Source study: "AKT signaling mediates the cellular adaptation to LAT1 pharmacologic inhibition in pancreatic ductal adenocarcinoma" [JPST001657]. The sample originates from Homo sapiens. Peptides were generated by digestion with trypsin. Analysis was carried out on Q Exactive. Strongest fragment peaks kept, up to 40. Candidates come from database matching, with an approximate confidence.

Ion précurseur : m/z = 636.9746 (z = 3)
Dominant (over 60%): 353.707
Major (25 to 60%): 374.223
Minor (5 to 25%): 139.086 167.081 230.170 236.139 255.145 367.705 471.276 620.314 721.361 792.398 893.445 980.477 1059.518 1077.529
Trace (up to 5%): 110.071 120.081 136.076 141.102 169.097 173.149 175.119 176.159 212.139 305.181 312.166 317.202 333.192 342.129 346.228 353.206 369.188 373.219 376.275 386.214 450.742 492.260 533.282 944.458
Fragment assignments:
175.119: y1
386.214: y4
533.282: y5
620.314: y6
721.361: y7
792.398: y8
893.445: y9
980.477: y10
1077.529: y11
317.202: b1
374.223: b2
471.276: b3
255.145: y2-NH3
312.166: y3-NH3
369.188: y4-NH3
1059.518: y11-H2O
346.228: a2
120.081: immonium F
230.170: intact tag
Suggested sequence: [TMT6plex]-SGPPS[Phospho]PPSTATSFGGPR
How sure: 0.99
Molecular formula: C77[13C]4H127N21[15N]O29P; Precursor mass error: +2.0 ppm; Cleavages seen: 12 of 16; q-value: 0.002; Protein match: Helicase SRCAP (SRCAP, Q6ZRS2); Position in protein: 1855-1871; Observed mass: 1907.902 Da; Stretches of unproven order: P4-P6, G14-P16